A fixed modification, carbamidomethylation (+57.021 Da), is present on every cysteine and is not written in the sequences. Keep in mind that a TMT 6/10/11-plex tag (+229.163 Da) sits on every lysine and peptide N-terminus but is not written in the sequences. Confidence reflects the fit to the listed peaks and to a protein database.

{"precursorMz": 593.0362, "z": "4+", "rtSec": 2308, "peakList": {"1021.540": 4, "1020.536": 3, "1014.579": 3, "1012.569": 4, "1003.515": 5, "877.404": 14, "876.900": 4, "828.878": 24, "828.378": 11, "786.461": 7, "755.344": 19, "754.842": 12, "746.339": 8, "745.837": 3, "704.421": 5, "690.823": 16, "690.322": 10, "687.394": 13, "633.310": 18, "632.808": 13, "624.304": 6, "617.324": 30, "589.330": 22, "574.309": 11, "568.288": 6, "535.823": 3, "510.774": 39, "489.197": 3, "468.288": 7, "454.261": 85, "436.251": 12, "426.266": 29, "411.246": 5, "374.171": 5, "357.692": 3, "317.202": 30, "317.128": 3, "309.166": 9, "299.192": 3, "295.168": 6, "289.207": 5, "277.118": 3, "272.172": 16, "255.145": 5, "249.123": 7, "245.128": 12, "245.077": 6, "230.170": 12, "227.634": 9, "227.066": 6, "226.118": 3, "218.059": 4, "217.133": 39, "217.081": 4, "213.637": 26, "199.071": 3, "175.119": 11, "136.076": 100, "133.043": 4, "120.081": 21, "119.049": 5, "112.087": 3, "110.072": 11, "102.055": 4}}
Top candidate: SHYPFEDEDGCVIYRPR (0.99)
Backbone bonds with an ion: 12 of 16 | Protein: C3 and PZP-like, alpha-2-macroglobulin domain containing 8 (Mug6, A0A8I6AG69) | Protein positions: 626-642 | Protein's organism: Rattus norvegicus | Neutral mass: 2368.116 Da
Explained peaks: Imm-Y = 136.076 | b2 = 454.261 | int. PF-CO = 217.133 | y8++ = 510.774 | b3 = 617.324 | b1 = 317.202 | a2 = 426.266 | a3 = 589.330 | Imm-F = 120.081 | y12++ M+1 = 755.344 | y10++ M+1 = 633.310 | y2 = 272.172 | y11++ M+1 = 690.823 | y10++ = 632.808 | y5-NH3 = 687.394 | y12++ = 754.842 | int. PF = 245.128 | intact tag = 230.170 | b2-H2O = 436.251 | Imm-H = 110.072 | y4-NH3 = 574.309 | y1 = 175.119 | y13++ = 828.378 | y11++ = 690.322 | b3++ = 309.166 | b2++ = 227.634 | int. FE-CO = 249.123 | y6-NH3 = 786.461 | y9++ = 568.288 | int. ED = 245.077 | int. ED-H2O = 227.066 | y2-NH3 = 255.145 | a1 = 289.207 | y3-NH3 = 411.246 | y8-NH3 = 1003.515 | y5 = 704.421 | int. PFE = 374.171 | int. GC = 218.059 | int. ED-CO = 217.081 | y14++ = 876.900 | Imm-C(cam) = 133.043 | Imm-E = 102.055 | y8 M+1 = 1021.540 | Imm-R-NH3 = 112.087 | int. PFED = 489.197 | int. FE = 277.118 | y8 = 1020.536 | b4++ = 357.692 | y12-H2O++ = 745.837 | int. GCV = 317.128

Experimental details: The analysed material came from Rattus norvegicus. The protein sample was treated with trypsin for digestion. Precursors were fragmented using HCD; instrument: Q Exactive.